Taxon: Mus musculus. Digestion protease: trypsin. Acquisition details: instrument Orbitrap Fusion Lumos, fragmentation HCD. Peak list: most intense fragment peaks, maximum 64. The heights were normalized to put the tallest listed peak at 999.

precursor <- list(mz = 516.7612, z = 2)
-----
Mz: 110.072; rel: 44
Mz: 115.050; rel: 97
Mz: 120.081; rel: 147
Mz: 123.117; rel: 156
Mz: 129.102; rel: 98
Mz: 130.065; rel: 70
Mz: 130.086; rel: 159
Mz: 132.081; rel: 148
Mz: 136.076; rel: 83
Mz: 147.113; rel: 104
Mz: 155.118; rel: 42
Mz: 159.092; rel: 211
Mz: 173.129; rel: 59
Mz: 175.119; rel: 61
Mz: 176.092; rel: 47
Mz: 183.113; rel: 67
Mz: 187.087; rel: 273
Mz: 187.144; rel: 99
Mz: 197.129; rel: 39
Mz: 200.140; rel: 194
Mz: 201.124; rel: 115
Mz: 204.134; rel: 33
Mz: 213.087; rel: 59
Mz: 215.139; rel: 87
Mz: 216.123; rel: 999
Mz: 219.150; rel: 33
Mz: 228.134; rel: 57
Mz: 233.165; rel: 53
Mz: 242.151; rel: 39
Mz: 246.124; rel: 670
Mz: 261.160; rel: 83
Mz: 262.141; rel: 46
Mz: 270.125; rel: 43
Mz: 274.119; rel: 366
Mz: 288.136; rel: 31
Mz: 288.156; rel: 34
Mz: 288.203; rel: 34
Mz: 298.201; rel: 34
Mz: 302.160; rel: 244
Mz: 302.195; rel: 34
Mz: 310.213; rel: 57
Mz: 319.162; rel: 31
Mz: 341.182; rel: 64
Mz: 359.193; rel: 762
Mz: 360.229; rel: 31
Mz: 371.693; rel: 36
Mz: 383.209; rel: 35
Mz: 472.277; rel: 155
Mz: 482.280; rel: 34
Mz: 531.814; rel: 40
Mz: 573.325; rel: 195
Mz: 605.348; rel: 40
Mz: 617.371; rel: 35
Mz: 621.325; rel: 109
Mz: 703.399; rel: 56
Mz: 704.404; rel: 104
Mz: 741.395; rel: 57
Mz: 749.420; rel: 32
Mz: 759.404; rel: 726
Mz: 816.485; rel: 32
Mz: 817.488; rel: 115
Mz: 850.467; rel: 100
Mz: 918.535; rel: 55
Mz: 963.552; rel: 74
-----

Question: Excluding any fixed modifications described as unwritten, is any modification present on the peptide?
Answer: None to report.

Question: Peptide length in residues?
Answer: 8 residues.

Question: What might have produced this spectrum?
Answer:
1) SWWTLPDK (confidence 99%)

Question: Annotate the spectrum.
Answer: y1-18 = 129.10, y1-17 = 130.09, y1 = 147.11, immonium W = 159.09, internal TL-28 = 187.14, internal TL-18 = 197.13, internal PD = 213.09, internal TL = 215.14, a2 = 246.12, y2 = 262.14, internal WT-18 = 270.13, b2 = 274.12, internal WT = 288.14, y3-18 = 341.18, y3 = 359.19, y6-17^2 = 371.69, y4 = 472.28, y5 = 573.33, y6-18 = 741.40, y6 = 759.40
Another precursor seems to contribute: NILFVITKPDVYK/3 at m/z 517.30, with b2 = 228.13, y5 = 621.33, y6 = 749.42, y7 = 850.47, y8 = 963.55